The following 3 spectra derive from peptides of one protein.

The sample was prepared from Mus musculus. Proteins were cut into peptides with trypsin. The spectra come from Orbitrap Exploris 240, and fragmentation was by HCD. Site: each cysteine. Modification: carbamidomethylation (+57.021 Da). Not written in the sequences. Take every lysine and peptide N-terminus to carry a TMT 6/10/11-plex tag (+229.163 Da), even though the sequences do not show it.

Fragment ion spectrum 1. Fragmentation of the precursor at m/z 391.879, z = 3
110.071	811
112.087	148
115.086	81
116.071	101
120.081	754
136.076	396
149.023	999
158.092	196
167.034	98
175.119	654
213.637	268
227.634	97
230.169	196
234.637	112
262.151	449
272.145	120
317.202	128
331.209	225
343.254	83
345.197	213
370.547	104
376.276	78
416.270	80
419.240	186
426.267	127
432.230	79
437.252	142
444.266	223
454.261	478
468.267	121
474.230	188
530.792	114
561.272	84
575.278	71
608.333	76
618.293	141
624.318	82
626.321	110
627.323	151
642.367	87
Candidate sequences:
  LM(ox)SEHGVR, 98%
Identified fragments:
175.119: y1
331.209: y3
468.267: y4
234.637: y4(2+)
343.254: b1
158.092: y1-NH3
642.367: b4-CH4SO
370.547: p-CH4SO(3+)
110.071: H immonium
112.087: R-NH3 immonium
230.169: whole tag

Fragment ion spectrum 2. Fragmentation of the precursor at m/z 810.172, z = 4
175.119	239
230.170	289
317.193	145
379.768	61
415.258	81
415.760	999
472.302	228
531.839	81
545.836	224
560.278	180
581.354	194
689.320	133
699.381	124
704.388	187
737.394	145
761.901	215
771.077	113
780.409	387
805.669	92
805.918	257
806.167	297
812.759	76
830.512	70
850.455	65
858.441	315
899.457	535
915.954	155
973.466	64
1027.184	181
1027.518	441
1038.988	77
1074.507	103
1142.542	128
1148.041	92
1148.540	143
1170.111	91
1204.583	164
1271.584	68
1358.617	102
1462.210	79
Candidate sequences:
  QKDIFAMDDKSENEPIENEAAR, 99%
Identified fragments:
175.119: y1
317.193: y3
560.278: y5
689.320: y6
899.457: y8
1142.542: y10
1271.584: y11
1358.617: y12
858.441: y13(2+)
915.954: y14(2+)
973.466: y15(2+)
1038.988: y16(2+)
1074.507: y17(2+)
1148.041: y18(2+)
1204.583: y19(2+)
830.512: b3
415.760: b3(2+)
472.302: b4(2+)
545.836: b5(2+)
581.354: b6(2+)
704.388: b8(2+)
761.901: b9(2+)
699.381: b12(3+)
737.394: b13(3+)
1170.111: b14(2+)
780.409: b14(3+)
812.759: b15(3+)
850.455: b16(3+)
805.669: p-H2O(4+)
805.918: p-NH3(4+)
230.170: whole tag
806.167: p-NH3(4+) isotope
1148.540: y18(2+) isotope

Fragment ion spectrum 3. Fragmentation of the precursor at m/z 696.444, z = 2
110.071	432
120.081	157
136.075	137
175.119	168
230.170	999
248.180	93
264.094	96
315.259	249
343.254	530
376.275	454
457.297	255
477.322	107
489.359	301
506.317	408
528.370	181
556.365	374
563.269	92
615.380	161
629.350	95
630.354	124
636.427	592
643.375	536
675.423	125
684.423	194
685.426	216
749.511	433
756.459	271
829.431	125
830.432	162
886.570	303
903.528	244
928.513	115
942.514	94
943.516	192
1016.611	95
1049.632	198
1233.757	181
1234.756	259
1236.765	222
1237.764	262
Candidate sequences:
  LYHLFLK, 99%
Identified fragments:
376.275: y1
489.359: y2
636.427: y3
749.511: y4
886.570: y5
1049.632: y6
343.254: b1
506.317: b2
643.375: b3
756.459: b4
903.528: b5
1016.611: b6
315.259: a1
615.380: a3
110.071: H immonium
120.081: F immonium
136.075: Y immonium
230.170: whole tag
Likely also present: IGGVQQDTILAEGLHFR, charge 3, m/z 695.05; its peaks: y1 175.119, b3 457.297, b4 556.365, y5 629.350, b5 684.423, y7 829.431, y8 942.514

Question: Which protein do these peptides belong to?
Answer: Succinate--CoA ligase [GDP-forming] subunit beta, mitochondrial (Suclg2, Q9Z2I8).

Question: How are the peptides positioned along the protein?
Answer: LMSEHGVR (49-56), LYHLFLK (229-235), QKDIFAMDDKSENEPIENEAAR (271-292).

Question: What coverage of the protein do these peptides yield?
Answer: 37 of 433 residues covered (9%).